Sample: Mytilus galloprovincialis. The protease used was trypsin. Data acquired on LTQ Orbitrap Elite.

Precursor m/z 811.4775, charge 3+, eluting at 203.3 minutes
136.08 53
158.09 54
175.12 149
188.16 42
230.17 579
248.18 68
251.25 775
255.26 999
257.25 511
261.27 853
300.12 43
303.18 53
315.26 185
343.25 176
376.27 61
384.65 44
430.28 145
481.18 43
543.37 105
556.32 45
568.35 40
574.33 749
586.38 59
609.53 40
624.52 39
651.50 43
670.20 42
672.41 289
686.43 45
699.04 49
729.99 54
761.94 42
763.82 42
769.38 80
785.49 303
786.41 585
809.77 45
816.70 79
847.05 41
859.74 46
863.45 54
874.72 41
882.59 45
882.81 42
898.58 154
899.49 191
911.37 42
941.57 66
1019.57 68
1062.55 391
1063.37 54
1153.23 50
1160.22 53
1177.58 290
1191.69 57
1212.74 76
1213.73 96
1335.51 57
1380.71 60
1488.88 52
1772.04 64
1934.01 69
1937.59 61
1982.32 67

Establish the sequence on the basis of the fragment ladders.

From precursor m/z 811.4775 and charge 3+, the neutral mass comes to 2431.411 Da.

From the C-terminus, the y series, with water plus one proton (19.018) as its origin:
y1 175.12: +156.10 = R
y2 303.18: +128.06 = Q
y? 574.33: +271.15 = an unread stretch
y? 786.41: +212.08 = a gap that fits D + P (order open)
y? 899.49: +113.08 = L/I
y? 1062.55: +163.06 = Y
y? 1177.58: +115.03 = D
Subtracting the last y ion from MH+: 1254.84 = an unread stretch

b ions, from the N-terminus, starting at a proton (1.007):
b1 343.25: +342.24 = L/I with the terminal +229.16
b2 430.28: +87.03 = S
b3 543.37: +113.09 = L/I
b4 672.41: +129.04 = E
b5 785.49: +113.08 = L/I
b6 898.58: +113.09 = L/I

The complement of y 1177.58 lies 357.27 from b 898.58: K(+229.16)

These singly charged ions give only part of the sequence: [TMT6plex]-LSLELLK[TMT6plex]DYL[gap 212.08][gap 271.15]QR. L stands for leucine or isoleucine, which have the same mass.

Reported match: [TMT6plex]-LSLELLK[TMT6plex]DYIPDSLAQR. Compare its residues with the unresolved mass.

PD weighs 212.080, for the gap of 212.08.
SLA weighs 271.153, for the gap of 271.15.
The peptide's calculated mass is 2431.409 Da.

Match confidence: 0.99
Fragment matches:
136.08 → Imm-Y
158.09 → y1-NH3
175.12 → y1
230.17 → whole tag
300.12 → PDS internal
303.18 → y2
315.26 → a1
343.25 → b1
430.28 → b2
543.37 → b3
556.32 → y5-H2O
574.33 → y5
586.38 → LK[TMT6plex]D internal
672.41 → b4
769.38 → y7-NH3
785.49 → b5
786.41 → y7
898.58 → b6
899.49 → y8
1062.55 → y9
1177.58 → y10